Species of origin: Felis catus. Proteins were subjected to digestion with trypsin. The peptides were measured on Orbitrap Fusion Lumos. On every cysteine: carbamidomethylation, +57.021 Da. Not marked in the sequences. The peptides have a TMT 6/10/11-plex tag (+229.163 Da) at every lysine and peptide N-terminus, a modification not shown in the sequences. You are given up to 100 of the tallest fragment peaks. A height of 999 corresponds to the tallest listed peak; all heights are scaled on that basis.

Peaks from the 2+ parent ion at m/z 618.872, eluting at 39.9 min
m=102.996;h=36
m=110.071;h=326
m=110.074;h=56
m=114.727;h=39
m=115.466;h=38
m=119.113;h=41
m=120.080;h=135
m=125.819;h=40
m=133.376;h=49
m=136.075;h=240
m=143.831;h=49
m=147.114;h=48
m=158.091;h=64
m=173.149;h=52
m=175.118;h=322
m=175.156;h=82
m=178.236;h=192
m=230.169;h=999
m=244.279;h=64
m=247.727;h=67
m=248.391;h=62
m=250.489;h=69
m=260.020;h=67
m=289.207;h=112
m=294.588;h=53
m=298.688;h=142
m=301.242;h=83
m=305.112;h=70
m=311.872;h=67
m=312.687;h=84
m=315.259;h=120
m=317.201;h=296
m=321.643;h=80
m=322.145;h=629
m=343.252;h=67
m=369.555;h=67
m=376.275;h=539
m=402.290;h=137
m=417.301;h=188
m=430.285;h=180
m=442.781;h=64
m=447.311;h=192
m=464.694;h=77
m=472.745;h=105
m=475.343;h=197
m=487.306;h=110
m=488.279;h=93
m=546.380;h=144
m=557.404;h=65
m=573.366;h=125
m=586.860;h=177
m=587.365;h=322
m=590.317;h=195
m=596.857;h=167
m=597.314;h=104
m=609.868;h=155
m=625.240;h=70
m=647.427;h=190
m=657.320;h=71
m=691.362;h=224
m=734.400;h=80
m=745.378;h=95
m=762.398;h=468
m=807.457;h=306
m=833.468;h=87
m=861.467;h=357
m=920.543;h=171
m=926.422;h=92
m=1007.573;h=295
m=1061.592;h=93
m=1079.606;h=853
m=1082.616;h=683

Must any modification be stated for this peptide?
None to report.

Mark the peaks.
230.17 (tag ion), 289.21 (a_1), 317.20 (b_1), 376.28 (y_1), 402.29 (a_2), 430.29 (b_2), 475.34 (y_2), 546.38 (y_3), 590.32 (b_3), 609.87 (parent-H2O 2+), 647.43 (y_4), 691.36 (b_4), 734.40 (a_5), 762.40 (b_5), 807.46 (y_5), 833.47 (a_6), 861.47 (b_6), 920.54 (y_6)

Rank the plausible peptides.
SLCTAVK, probability 0.99

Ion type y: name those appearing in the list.
y1, y2, y3, y4, y5 and y6.